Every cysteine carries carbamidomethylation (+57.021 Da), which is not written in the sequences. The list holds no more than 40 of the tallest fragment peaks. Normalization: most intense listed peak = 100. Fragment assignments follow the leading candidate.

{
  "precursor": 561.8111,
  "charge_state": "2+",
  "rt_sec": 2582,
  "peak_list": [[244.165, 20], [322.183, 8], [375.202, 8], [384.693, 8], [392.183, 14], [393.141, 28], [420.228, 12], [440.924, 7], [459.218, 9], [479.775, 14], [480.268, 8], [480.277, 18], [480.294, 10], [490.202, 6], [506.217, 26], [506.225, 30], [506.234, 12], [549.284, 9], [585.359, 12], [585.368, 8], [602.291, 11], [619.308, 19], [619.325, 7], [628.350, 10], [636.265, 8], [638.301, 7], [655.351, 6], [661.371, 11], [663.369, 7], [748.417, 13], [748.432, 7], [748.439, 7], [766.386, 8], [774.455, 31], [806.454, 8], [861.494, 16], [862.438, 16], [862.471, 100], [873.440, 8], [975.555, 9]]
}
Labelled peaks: 244.165 y2 +PK; 585.359 y5 +DII; 748.417 y6 +Y; 862.471 y7 +N; 975.555 y8 +I; 375.202 b3 +FIN; 766.386 b6 +YDI; 636.265 b5-NH3; 862.438 b7-NH3; 392.183 internal-YDI; 393.141 internal-NYD; 506.225 internal-INYD
Possible peptides:
1. FINYDIIPK (0.99)
Modified residues: none; Theoretical neutral mass: 1121.6121 Da; Precursor error: -4.0 ppm; Matched intensity: 47%; Neutral mass: 1121.608 Da; Order not shown by the fragments: D5-I6, P8-K9

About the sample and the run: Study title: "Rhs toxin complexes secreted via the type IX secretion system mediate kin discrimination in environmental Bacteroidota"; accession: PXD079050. Origin (species): Chryseobacterium nematophagum. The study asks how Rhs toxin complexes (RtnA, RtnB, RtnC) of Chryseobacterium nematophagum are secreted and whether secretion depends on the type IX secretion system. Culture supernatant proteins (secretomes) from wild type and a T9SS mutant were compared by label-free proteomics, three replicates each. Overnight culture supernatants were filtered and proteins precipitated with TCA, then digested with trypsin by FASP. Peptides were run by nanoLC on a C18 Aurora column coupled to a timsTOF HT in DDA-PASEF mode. Recorded for this sample: material: culture supernatant (secreted proteins); time: overnight culture; extract: TCA precipitation. Enzymatic digestion was performed using trypsin. Instrument = timsTOF HT.